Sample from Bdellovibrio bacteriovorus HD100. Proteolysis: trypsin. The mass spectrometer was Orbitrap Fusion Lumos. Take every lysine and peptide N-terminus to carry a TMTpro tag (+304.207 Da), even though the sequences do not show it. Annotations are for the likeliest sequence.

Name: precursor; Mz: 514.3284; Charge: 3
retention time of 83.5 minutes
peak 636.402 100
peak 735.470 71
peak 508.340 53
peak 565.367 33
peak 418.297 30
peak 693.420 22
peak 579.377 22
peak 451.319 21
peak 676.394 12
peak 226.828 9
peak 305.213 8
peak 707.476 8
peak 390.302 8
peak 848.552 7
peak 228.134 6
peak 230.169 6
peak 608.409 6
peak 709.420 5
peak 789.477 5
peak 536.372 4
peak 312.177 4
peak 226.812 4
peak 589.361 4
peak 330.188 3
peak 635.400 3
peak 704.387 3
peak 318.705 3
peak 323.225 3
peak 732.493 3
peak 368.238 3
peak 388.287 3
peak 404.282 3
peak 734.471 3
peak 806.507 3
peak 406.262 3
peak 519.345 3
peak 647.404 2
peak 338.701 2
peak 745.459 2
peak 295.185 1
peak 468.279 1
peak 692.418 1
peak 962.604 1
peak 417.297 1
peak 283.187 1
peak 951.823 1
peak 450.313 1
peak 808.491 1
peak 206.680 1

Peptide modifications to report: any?
None to report.

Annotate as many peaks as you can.
b3 636.402
b4 735.470
y2 508.340
b2 565.367
b1 418.297
y4 693.420
y3 579.377
y1 451.319
y4-17 676.394
cleaved tag 305.213
a4 707.476
a1 390.302
b5 848.552
int(IN) 228.134
a3 608.409
y5-17 789.477
y5 806.507
y4-17^2 338.701
b6 962.604

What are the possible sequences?
  IFAVINAGK (confidence 0.99)